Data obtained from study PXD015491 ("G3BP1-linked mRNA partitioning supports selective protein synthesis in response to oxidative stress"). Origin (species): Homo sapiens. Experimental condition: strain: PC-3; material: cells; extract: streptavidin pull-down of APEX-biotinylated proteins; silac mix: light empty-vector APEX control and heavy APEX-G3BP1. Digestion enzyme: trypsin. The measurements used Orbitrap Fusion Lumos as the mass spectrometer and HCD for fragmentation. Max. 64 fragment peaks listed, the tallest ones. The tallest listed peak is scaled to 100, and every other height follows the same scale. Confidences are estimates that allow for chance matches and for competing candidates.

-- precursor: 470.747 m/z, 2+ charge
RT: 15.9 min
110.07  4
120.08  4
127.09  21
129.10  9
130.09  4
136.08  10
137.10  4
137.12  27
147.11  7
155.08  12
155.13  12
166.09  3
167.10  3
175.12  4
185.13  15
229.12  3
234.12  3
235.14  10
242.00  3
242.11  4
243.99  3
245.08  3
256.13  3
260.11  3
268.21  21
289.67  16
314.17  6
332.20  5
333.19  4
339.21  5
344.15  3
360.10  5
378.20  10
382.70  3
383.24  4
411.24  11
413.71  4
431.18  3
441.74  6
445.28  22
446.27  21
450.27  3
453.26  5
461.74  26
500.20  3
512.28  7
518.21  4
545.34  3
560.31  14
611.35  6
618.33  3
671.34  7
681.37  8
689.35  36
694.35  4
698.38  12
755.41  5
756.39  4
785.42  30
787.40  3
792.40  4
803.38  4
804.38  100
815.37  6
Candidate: K[+8.0142]DEDLFR[+10.0083] (prob. 99%)
Mods: a heavy SILAC label on K1 and a heavy SILAC label on R7
Molecular formula: C28[13C]12H63N5[15N]6O14
Monoisotopic mass: 939.4781 Da
Share of listed intensity explained: 34%
Bond coverage: 6 of 6
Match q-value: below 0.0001
From protein: Barrier-to-autointegration factor (BANF1, O75531)
Protein positions: 54-60
Stretches of unproven order: none
Peak assignments: 120.08 imm. F; 185.13 y1; 332.20 y2; 360.10 DED internal; 445.28 y3; 560.31 y4; 671.34 y5-H2O; 689.35 y5; 804.38 y6